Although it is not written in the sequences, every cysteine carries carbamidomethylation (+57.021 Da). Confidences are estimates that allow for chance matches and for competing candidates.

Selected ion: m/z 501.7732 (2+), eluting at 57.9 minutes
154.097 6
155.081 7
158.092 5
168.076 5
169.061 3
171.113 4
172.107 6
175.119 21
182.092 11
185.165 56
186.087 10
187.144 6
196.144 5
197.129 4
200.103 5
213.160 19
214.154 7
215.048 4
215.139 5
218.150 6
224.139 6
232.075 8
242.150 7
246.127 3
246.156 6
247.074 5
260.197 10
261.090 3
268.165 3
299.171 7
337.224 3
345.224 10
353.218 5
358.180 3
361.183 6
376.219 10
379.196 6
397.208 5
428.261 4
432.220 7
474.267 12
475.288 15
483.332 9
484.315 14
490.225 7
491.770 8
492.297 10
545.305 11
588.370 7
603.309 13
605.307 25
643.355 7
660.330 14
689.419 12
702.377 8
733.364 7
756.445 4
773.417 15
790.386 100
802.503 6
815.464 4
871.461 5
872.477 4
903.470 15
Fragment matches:
ion	m/z
y1-NH3	158.092
internal LG	171.113
y1	175.119
a2	185.165
internal GQ	186.087
b2	213.160
y2	246.156
internal ME	261.090
internal LGQ	299.171
y3	345.224
y6-H2O(2+)	358.180
y4	474.267
y5	605.307
y6	733.364
y7	790.386
y8	903.470
Potential peptides:
  VLGQMEVAR 99%
Modified residues: none
Elemental formula: C42H75N13O13S
Precursor mass error: -1.0 ppm
Intensity explained: 47%
Bond coverage: 8 of 8
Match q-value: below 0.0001
Taxon: Ruegeria pomeroyi
Neutral mass: 1001.532 Da
Order not shown by the fragments: none
Probable co-eluting peptide: ACLDLGAER, charge 2, m/z 502.74; its peaks: b2 232.075, y4 432.220, y5 545.305, y6 660.330, y7 773.417

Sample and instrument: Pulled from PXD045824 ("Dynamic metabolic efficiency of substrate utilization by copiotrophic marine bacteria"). The study covers Alteromonas macleodii and Ruegeria pomeroyi DSS-3. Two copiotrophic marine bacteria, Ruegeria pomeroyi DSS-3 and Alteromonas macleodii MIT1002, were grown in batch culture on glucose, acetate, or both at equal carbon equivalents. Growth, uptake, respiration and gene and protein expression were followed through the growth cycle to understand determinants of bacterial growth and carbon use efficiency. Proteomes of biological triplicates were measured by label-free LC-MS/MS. Sample conditions: strain: DSS-3; material: cells; medium: acetate. Digestion was done with trypsin. Run on Orbitrap Fusion.